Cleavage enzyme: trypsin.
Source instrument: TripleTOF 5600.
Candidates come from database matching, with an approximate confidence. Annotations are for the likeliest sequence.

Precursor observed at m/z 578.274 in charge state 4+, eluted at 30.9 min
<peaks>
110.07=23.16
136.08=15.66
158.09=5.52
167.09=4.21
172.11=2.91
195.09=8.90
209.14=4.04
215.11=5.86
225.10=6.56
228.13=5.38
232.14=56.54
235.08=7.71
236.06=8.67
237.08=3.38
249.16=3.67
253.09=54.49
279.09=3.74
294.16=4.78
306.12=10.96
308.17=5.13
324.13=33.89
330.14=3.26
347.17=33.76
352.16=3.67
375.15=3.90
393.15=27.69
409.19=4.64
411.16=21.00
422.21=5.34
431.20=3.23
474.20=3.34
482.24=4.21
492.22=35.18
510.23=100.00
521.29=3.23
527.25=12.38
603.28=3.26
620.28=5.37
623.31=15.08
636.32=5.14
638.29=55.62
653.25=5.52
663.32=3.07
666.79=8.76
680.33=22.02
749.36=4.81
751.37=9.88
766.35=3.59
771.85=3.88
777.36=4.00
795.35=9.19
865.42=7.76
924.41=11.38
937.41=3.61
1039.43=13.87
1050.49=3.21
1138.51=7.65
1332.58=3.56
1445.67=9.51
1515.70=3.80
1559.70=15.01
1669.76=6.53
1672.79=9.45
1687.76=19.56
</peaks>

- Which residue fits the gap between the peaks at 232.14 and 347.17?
  Taking the difference yields 115.03, in agreement with aspartate (D), residue mass 115.03.

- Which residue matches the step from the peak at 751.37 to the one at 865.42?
  The step is 114.05; asparagine (N) has residue mass 114.04 and matches it.

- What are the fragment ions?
  232.14	y2 +GR
347.17	y3 +D
623.31	y5 +LY
680.33	y6 +G
795.35	y7 +N(deam)
924.41	y8 +E
1039.43	y9 +D
1138.51	y10 +V
1332.58	y12 +GH
666.79	y12++
1445.67	y13 +I
1559.70	y14 +N
1672.79	y15 +I
253.09	b2 +DH
324.13	b3 +A
411.16	b4 +S
510.23	b5 +V
638.29	b6 +Q
751.37	b7 +I
865.42	b8 +N
636.32	b12++
1515.70	b14 +DE
1687.76	b16 +N(deam)G
158.09	y1-NH3
215.11	y2-NH3
330.14	y3-NH3
663.32	y6-NH3
777.36	y7-H2O
771.85	y14-NH3++
235.08	b2-H2O
306.12	b3-H2O
393.15	b4-H2O
492.22	b5-H2O
620.28	b6-H2O
749.36	b14-H2O++
1669.76	b16-H2O
225.10	a2
482.24	a5
167.09	int. GH-CO
195.09	int. GH
228.13	int. VQ
279.09	int. YD
294.16	int. GHV
308.17	int. IGH
352.16	int. HVD
422.21	int. NIGH
110.07	H immonium
136.08	Y immonium

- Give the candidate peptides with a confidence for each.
  DHASVQINIGHVDEN(deam)GLYDGR 98%